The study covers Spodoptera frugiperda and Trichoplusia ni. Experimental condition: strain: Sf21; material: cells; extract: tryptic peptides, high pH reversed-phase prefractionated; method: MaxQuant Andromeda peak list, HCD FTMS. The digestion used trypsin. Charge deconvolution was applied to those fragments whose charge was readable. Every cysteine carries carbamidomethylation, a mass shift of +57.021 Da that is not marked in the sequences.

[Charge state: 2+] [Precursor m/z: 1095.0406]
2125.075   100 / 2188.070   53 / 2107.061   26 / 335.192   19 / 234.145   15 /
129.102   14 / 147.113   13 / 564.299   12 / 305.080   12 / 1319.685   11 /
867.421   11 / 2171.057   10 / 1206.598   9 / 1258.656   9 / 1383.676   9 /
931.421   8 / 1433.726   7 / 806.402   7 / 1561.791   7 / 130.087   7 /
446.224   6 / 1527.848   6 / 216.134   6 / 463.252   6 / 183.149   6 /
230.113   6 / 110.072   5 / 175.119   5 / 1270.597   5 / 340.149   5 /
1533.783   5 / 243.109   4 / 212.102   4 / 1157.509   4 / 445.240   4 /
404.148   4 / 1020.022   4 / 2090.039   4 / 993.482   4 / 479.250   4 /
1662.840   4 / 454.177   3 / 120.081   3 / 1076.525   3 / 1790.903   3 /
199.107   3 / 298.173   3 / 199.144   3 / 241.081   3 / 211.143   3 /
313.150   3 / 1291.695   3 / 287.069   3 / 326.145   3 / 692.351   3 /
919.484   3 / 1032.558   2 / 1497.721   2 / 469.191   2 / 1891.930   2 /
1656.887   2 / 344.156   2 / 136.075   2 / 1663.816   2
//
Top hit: [+27.9949]-EM[+15.9949]VEELRPEIINQTQTSK
ID confidence: 0.90
Other candidates: none found
Elemental formula: C91H153N25O35S
Mass error: -0.7 ppm
Explained intensity: 47%
Bond coverage: 14 of 17
Organism: Spodoptera frugiperda
Observed mass: 2188.067 Da
Residues the ladder does not order: E1-M2, L6-R7, P8-E9
Fragment ions: y1-H2O = 129.10 | y1-NH3 = 130.09 | y1 = 147.11 | y2-H2O = 216.13 | y2 = 234.15 | b2-CH4SO = 241.08 | b2-H2O = 287.07 | b2 = 305.08 | internal NQT-H2O = 326.15 | y3 = 335.19 | b3-CH4SO = 340.15 | internal NQT = 344.16 | b3 = 404.15 | y4-H2O = 445.24 | y4-NH3 = 446.22 | y4 = 463.25 | b4-CH4SO = 469.19 | y5 = 564.30 | y6 = 692.35 | y7 = 806.40 | b7-CH4SO = 867.42 | y8 = 919.48 | b7 = 931.42 | y9 = 1032.56 | b9 = 1157.51 | b10-CH4SO = 1206.60 | y11 = 1258.66 | b10 = 1270.60 | b11-CH4SO = 1319.69 | b11 = 1383.68 | b12-CH4SO = 1433.73 | b12 = 1497.72 | y13 = 1527.85 | b13-CH4SO = 1561.79 | y14 = 1656.89 | b14-CH4SO = 1662.84 | b16-CH4SO = 1891.93